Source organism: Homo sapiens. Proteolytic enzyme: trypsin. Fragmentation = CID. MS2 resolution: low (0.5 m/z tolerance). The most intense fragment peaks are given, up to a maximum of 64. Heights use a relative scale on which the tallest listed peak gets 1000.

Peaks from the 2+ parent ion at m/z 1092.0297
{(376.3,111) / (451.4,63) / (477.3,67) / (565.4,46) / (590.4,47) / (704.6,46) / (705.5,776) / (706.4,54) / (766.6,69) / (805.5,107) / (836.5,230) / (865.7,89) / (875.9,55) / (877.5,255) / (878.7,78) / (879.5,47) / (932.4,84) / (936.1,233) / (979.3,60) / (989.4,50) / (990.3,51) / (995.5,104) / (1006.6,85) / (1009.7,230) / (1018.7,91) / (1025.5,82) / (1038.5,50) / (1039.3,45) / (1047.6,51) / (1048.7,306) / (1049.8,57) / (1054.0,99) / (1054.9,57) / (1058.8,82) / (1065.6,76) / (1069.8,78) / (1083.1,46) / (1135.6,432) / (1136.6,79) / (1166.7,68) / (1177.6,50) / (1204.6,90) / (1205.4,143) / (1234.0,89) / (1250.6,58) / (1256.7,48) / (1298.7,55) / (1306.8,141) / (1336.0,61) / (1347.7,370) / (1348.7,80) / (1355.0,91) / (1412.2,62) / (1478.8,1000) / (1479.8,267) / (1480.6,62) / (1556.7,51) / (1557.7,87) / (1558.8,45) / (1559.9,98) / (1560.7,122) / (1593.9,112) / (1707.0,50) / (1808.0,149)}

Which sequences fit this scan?
[TMTpro]-ATLDMPDEEFRFNFF
ID confidence: firm

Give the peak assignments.
877.5 is y_6+; 1006.6 is y_7+; 1135.6 is y_8+; 1250.6 is y_9+; 1347.7 is y_10+; 1478.8 is y_11+; 1593.9 is y_12+; 1707.0 is y_13+; 1808.0 is y_14+; 376.3 is b_1+; 477.3 is b_2+; 590.4 is b_3+; 705.5 is b_4+; 836.5 is b_5+; 1048.7 is b_7+; 1177.6 is b_8+; 1306.8 is b_9+; 805.5 is b_11++; 936.1 is b_13++; 1009.7 is b_14++; 1083.1 is p-H2O++; 706.4 is b_4+ isotope; 878.7 is y_6+ isotope; 1049.8 is b_7+ isotope; 1136.6 is y_8+ isotope; 1348.7 is y_10+ isotope; 1479.8 is y_11+ isotope

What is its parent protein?
UPF0488 protein C8orf33 (C8orf33, Q9H7E9), residues 215 to 229.

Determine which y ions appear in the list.
y6, y7, y8, y9, y10, y11, y12, y13 and y14.